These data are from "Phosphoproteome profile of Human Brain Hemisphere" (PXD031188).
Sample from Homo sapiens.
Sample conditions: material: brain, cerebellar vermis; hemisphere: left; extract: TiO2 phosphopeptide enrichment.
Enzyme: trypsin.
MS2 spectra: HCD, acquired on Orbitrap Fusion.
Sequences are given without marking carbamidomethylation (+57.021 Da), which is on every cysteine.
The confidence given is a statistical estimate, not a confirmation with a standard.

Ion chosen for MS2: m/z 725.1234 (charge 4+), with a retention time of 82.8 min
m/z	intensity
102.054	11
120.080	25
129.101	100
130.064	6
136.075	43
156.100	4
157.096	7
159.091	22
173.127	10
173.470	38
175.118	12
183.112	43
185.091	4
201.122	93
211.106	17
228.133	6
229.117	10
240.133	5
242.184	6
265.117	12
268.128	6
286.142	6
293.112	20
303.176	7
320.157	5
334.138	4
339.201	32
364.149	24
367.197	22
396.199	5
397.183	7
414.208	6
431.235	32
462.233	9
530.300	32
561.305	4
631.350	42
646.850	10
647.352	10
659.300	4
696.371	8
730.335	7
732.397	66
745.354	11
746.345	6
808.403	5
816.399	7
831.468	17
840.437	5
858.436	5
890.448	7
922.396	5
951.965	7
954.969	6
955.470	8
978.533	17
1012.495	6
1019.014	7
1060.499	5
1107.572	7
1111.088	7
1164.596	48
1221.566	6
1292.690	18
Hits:
1. EVGVYEALKDDSWLKGEFVTTVQQR, probability 99%
PTMs: none | Molecular formula: C130H201N33O42 | Matched intensity: 79% | Bonds covered: 16 of 24 | Protein match: Malate dehydrogenase, cytoplasmic (MDH1, P40925) | Residues: 206-230 | Taxon: Homo sapiens | Neutral mass: 2896.464 Da | Residues the ladder does not order: E1-V2, V4-E6, A7-L8, D10-L14
Peak annotations: 129.101: VG-28 internal, 201.122: a2, 732.397: y6, 1164.596: y10, 136.075: imm Y, 631.350: y5, 431.235: y3, 530.300: y4, 120.080: imm F, 364.149: YEA internal, 159.091: imm W, 367.197: b4-18, 293.112: YE internal, 1292.690: y11, 831.468: y7, 978.533: y8, 211.106: b2-18, 175.118: y1, 265.117: YE-28 internal, 102.054: a1, 647.352: y11^2 M+1, 229.117: b2, 646.850: y11^2, 462.233: KGEF internal, 955.470: y16^2 M+1, 303.176: y2, 1111.088: y19^2, 1107.572: y9, 157.096: VG internal, 730.335: b7-18, 951.965: b17-17^2, 890.448: y23^3, 1019.014: y17^2, 242.184: LK internal, 268.128: b3-18, 286.142: b3, 228.133: VQ internal, 954.969: y16^2, 414.208: y3-17, 320.157: GVY internal, 858.436: b15-18^2, 334.138: GEF internal, 659.300: b6-18